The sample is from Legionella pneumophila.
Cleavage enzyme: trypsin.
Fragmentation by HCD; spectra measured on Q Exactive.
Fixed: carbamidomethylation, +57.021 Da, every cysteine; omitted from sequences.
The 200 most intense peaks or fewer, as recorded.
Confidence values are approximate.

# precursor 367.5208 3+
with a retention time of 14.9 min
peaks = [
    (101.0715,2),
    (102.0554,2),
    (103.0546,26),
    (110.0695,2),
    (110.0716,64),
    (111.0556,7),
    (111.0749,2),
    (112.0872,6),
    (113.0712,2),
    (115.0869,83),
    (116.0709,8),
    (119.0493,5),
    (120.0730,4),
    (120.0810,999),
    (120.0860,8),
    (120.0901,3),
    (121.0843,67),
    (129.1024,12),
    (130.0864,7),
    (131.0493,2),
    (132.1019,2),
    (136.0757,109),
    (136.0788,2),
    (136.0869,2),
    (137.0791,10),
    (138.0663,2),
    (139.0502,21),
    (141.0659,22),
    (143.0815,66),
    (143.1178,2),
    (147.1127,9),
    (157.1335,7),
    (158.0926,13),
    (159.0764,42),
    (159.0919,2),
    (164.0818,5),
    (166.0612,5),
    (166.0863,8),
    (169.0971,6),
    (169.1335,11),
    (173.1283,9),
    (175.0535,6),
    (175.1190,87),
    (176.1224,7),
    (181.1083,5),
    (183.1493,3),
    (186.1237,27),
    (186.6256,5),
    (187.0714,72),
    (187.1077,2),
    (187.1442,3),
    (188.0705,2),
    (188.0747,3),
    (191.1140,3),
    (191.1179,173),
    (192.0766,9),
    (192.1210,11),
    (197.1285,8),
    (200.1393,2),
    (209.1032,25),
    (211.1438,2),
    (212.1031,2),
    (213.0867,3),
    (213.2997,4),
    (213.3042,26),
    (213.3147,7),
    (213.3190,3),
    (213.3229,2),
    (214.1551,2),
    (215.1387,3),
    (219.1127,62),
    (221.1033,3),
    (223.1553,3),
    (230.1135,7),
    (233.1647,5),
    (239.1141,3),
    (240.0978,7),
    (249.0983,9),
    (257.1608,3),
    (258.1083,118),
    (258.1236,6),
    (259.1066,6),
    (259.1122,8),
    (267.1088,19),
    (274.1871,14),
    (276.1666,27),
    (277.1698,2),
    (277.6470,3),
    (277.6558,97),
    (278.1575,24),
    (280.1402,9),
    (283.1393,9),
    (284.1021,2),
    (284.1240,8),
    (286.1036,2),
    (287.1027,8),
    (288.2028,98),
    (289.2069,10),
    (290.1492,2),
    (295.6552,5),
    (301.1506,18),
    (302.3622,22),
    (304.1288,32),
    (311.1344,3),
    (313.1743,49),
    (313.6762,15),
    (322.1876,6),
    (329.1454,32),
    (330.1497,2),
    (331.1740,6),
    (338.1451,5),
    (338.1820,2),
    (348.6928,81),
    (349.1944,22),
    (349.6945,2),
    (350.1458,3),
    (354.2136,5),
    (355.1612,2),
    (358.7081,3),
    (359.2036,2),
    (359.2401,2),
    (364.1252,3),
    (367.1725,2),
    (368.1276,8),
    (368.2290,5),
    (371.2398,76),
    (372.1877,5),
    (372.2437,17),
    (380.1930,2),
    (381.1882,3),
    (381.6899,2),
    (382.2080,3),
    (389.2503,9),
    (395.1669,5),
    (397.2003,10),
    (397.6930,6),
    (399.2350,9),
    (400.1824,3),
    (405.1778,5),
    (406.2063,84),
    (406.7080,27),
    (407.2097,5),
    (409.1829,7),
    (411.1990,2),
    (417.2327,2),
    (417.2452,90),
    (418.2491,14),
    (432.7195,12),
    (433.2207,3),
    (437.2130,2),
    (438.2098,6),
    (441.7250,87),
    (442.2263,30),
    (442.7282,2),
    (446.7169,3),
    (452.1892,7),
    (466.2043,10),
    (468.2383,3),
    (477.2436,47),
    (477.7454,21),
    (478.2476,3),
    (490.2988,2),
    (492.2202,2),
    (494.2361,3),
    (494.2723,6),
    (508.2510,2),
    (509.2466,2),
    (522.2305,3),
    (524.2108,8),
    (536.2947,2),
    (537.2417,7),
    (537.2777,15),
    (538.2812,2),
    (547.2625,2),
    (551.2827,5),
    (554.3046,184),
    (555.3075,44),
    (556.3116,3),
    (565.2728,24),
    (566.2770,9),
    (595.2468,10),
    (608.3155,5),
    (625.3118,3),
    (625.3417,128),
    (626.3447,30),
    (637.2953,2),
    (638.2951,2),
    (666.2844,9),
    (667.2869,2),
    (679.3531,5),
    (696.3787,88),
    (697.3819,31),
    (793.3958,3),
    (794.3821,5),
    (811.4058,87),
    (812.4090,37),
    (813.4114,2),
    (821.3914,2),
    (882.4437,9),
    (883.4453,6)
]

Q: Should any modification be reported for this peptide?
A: No reportable modification.

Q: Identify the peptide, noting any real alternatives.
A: FAADAAHELR (99%)

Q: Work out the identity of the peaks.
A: imm F 120.08 | y4+ 554.30 | a2+ 191.12 | y5+ 625.34 | int. AAD 258.11 | y2+ 288.20 | y4++ 277.66 | y3+ 417.25 | y6+ 696.38 | y8++ 441.73 | y1+ 175.12 | y7+ 811.41 | y7++ 406.21 | int. AA-CO 115.09 | y6++ 348.69 | int. AD 187.07 | imm F isotope 121.08 | int. AA 143.08 | imm H 110.07 | b2+ 219.11 | y5++ 313.17 | y9++ 477.24 | y4+ isotope 555.31 | int. AD-CO 159.08 | y7+ isotope 812.41 | int. AADA 329.15 | y6+ isotope 697.38 | y5+ isotope 626.34 | y8++ isotope 442.23 | y7++ isotope 406.71 | int. AH 209.10 | y4++ isotope 278.16 | y6++ isotope 349.19 | y9++ isotope 477.75 | int. HE 267.11 | y5++ isotope 313.68 | y4-NH3+ 537.28 | y3+ isotope 418.25 | y1-NH3+ 158.09 | y8-H2O++ 432.72 | a2+ isotope 192.12 | y7-H2O++ 397.20 | y2+ isotope 289.21 | int. AAH 280.14 | y3-H2O+ 399.24 | int. HE-H2O 249.10 | y8+ 882.44 | int. AAD isotope 259.11 | int. AAHE 409.18 | y1+ isotope 176.12 | y7-NH3++ 397.69 | imm R-NH3 112.09 | y8+ isotope 883.45 | int. AH-CO 181.11 | y7-NH3+ 794.38 | y6-NH3+ 679.35 | y7++ 2nd isotope 407.21 | y5-NH3+ 608.32 | int. AHE 338.15 | b4+ 405.18 | int. DAAH 395.17 | y9++ 2nd isotope 478.25 | y9-H2O++ 468.24 | y7-H2O+ 793.40 | y4+ 2nd isotope 556.31 | y8-H2O++ isotope 433.22 | int. HE-CO 239.11 | y7+ 2nd isotope 813.41 | y8++ 2nd isotope 442.73 | int. AADA isotope 330.15 | y6++ 2nd isotope 349.69 | imm H isotope 111.07 | y4-NH3+ isotope 538.28 | b3+ 290.15 | y4-H2O+ 536.29 | imm E 102.06 | int. HEL 380.19

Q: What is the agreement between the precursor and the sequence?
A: Compared with the calculated m/z (367.5210), the error amounts to -0.4 ppm.

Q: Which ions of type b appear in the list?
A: b2, b3 and b4.

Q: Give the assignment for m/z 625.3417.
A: m/z 625.3417 is labelled y5+, which refers to the last 5 residues (AHELR), charge 1+.